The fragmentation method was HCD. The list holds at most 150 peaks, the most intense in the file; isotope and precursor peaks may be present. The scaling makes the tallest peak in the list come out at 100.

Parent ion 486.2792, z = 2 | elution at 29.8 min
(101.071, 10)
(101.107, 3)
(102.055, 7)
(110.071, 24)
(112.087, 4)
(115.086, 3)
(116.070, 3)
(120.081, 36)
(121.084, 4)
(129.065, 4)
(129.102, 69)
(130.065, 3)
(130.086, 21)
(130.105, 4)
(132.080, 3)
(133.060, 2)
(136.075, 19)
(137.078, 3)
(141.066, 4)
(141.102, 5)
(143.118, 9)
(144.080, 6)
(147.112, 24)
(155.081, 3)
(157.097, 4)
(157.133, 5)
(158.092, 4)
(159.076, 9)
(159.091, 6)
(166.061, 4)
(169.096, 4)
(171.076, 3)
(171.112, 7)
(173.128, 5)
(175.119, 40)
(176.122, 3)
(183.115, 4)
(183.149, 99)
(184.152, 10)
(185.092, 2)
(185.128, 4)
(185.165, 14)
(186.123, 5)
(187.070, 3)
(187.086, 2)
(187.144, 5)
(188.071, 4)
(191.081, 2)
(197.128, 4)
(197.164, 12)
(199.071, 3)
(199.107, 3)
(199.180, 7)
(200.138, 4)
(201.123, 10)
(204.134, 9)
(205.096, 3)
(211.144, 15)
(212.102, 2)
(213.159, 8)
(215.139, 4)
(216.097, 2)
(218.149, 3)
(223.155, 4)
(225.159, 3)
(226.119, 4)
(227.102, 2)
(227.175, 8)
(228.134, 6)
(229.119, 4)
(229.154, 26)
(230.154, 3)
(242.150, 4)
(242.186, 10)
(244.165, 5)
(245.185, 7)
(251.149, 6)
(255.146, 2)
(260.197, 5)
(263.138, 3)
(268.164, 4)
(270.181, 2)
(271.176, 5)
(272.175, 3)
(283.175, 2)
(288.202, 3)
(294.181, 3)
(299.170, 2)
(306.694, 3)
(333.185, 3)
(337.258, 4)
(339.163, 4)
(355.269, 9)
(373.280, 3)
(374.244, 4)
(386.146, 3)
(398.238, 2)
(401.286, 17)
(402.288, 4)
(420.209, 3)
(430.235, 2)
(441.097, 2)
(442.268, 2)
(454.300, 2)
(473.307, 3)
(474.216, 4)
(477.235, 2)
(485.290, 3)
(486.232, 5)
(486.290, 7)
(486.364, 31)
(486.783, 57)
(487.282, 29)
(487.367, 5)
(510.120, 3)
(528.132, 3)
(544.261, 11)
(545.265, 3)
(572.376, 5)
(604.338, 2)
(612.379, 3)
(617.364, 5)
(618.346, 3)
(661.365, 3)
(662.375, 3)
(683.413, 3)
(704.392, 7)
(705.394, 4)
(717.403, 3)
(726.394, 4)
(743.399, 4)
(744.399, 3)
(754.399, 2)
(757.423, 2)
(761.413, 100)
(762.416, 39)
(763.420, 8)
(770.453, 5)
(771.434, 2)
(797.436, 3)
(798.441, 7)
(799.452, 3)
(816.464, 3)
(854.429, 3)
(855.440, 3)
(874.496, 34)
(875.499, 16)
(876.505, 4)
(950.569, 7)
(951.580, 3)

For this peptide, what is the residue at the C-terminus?
Arginine [R].

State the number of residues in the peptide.
It contains 9 residues.

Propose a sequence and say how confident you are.
  PIGSTDLLR - near certain

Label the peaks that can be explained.
761.413 y(7); 183.149 a(2); 175.119 y(1); 762.416 y(7) isotope; 874.496 y(8); 401.286 y(3); 875.499 y(8) isotope; 211.144 b(2); 184.152 a(2) isotope; 763.420 y(7) 2nd isotope; 704.392 y(6); 271.176 y(2)-NH3; 617.364 y(5); 158.092 y(1)-NH3; 112.087 imm R-NH3; 705.394 y(6) isotope; 743.399 y(7)-H2O; 402.288 y(3) isotope; 268.164 b(3); 876.505 y(8) 2nd isotope; 288.202 y(2); 744.399 y(7)-H2O isotope; 176.122 y(1) isotope; 797.436 b(8)

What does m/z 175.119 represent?
mz=175.119; ion=y(1); description=the last residue (R), charge 1+

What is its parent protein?
Autophagy-related protein 2 homolog A (ATG2A, Q2TAZ0), residues 1399 to 1407.

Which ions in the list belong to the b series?
b2, b3 and b8.

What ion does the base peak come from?
m/z 761.413 corresponds to y(7), i.e. the last 7 residues (GSTDLLR), charge 1+.